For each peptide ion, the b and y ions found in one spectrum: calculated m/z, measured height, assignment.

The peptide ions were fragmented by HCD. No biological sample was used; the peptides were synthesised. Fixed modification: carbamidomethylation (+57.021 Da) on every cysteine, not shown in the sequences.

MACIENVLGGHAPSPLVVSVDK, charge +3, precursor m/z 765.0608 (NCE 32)
147.113 <110> <y1>
181.108 <20> <y3(2+)>
203.085 <350> <b2>
262.140 <320> <y2>
361.208 <130> <y3>
363.116 <819> <b3>
428.761 <60> <y8(2+)>
448.240 <490> <y4>
476.200 <40> <b4>
520.803 <30> <y10(2+)>
547.309 <320> <y5>
591.773 <20> <b11(2+)>
605.242 <20> <b5>
624.851 <60> <y12(2+)>
646.377 <120> <y6>
653.362 <30> <y13(2+)>
681.872 <140> <y14(2+)>
719.285 <20> <b6>
738.414 <270> <y15(2+)>
759.461 <30> <y7>
787.949 <90> <y16(2+)>
818.354 <40> <b7>
844.970 <230> <y17(2+)>
856.514 <200> <y8>
909.491 <430> <y18(2+)>
931.438 <10> <b8>
943.546 <70> <y9>
966.033 <280> <y19(2+)>
1040.599 <999> <y10>
1046.049 <220> <y20(2+)>
1081.567 <120> <y21(2+)>
1111.636 <310> <y11>
1248.695 <90> <y12>
1305.716 <70> <y13>
1362.738 <240> <y14>
1475.822 <120> <y15>
1574.890 <10> <y16>

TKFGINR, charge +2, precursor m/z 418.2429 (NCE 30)
175.119 <40> <y1>
230.150 <130> <b2>
289.162 <20> <y2>
367.719 <70> <y6(2+)>
377.218 <50> <b3>
402.246 <20> <y3>
459.267 <250> <y4>
606.336 <999> <y5>
734.431 <10> <y6>

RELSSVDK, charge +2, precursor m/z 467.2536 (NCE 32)
147.113 <769> <y1>
262.140 <599> <y2>
286.151 <70> <b2>
361.208 <60> <y3>
399.235 <60> <b3>
448.240 <70> <y4>
486.267 <70> <b4>
573.299 <529> <b5>
672.367 <440> <b6>
787.394 <999> <b7>